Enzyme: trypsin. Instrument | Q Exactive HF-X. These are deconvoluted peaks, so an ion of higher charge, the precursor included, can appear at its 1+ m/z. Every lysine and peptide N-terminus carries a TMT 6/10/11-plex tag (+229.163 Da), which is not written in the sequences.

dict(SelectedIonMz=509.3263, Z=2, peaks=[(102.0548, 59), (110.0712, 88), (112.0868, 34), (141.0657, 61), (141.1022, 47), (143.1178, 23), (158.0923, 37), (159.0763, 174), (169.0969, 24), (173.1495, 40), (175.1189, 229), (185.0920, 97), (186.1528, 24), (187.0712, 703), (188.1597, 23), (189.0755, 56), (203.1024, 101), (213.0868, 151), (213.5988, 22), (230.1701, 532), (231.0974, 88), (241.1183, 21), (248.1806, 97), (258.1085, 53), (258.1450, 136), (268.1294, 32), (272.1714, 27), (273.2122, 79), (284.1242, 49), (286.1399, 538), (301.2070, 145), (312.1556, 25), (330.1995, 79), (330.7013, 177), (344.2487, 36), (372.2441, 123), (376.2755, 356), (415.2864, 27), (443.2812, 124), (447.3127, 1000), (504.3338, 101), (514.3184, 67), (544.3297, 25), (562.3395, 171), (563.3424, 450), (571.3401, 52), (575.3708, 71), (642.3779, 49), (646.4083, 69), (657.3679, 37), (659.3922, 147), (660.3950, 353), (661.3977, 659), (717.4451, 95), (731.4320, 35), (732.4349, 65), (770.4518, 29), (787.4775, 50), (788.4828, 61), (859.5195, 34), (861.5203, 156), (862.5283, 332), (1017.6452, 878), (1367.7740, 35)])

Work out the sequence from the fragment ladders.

The neutral mass calculated from the precursor m/z 509.3263 and charge 2+ is 1016.638 Da.

y-ion ladder, read starting at the C-terminus, from H2O plus a proton (19.018):
y1 376.2755: +357.2577 = K(+229.16)
y2 447.3127: +71.0372 = A
y3 504.3338: +57.0211 = G
y4 575.3708: +71.0370 = A
y5 646.4083: +71.0375 = A
y6 717.4451: +71.0368 = A
MH+ - last y ion: 300.20 = A with the terminal +229.16

We read the b series from the N-terminus, starting from a proton (1.007):
b1 301.2070: +300.1997 = A with the terminal +229.16
b2 372.2441: +71.0371 = A
b3 443.2812: +71.0371 = A
b4 514.3184: +71.0372 = A
b5 571.3401: +57.0217 = G
b6 642.3779: +71.0378 = A
Between the last b ion and the whole peptide (MH+ - H2O): 357.26 = K(+229.16)

Result: AAAAGAK, 1016.638 Da (calculated).

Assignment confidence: 99%
Fragment ions:
376.2755 y1
447.3127 y2
504.3338 y3
575.3708 y4
646.4083 y5
717.4451 y6
301.2070 b1
372.2441 b2
443.2812 b3
514.3184 b4
571.3401 b5
642.3779 b6
273.2122 a1
344.2487 a2
415.2864 a3
1017.6452 prec
230.1701 whole tag